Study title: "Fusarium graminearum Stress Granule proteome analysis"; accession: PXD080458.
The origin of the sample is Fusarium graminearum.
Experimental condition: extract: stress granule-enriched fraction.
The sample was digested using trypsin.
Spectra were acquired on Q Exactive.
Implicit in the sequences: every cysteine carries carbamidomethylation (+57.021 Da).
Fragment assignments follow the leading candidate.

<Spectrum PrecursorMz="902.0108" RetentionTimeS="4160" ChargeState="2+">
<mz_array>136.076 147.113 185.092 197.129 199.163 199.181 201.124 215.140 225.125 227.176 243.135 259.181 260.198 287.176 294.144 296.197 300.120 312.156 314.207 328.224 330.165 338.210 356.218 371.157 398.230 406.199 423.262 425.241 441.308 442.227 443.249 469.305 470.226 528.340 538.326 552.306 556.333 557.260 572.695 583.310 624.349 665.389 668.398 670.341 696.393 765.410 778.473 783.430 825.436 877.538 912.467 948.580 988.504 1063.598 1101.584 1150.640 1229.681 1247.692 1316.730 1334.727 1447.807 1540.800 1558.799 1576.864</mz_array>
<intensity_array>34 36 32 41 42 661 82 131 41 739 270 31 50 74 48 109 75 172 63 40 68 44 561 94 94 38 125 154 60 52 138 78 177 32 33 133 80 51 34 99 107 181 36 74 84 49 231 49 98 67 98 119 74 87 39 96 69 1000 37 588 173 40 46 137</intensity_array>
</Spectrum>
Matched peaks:
m/z 1247.692: y11
m/z 227.176: b2
m/z 199.181: a2
m/z 1334.727: y12
m/z 356.218: b3
m/z 243.135: internal LE
m/z 778.473: y6
m/z 665.389: y5
m/z 470.226: internal PSDAV
m/z 1447.807: y13
m/z 312.156: internal ELS-H2O
m/z 443.249: internal LELS
m/z 1576.864: y14
m/z 552.306: y4
m/z 215.140: internal LE-CO
m/z 423.262: y3
m/z 948.580: y8
m/z 624.349: y11++
m/z 583.310: internal PSDAVL
m/z 1150.640: y10
m/z 371.157: internal PSDA
m/z 1063.598: y9
m/z 201.124: internal LS
m/z 556.333: b5
m/z 469.305: b4
m/z 300.120: internal PSD
m/z 1229.681: y11-H2O
m/z 330.165: internal ELS
m/z 877.538: y7
m/z 441.308: a4
m/z 260.198: y2
m/z 338.210: b3-H2O
m/z 225.125: internal LE-H2O
m/z 328.224: a3
m/z 406.199: internal LEY
m/z 147.113: y1
m/z 136.076: imm(Y)
m/z 538.326: b5-H2O
m/z 185.092: internal SP
m/z 528.340: a5
Putative peptide: LLELSPSDAVLLEYLK
Confidence: 0.99
Calculated mass: 1802.0077 Da; Precursor error: -0.4 ppm; Matched intensity: 82%; Bond coverage: 14 of 15; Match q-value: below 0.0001; Organism: Gibberella zeae; Residues the ladder does not order: none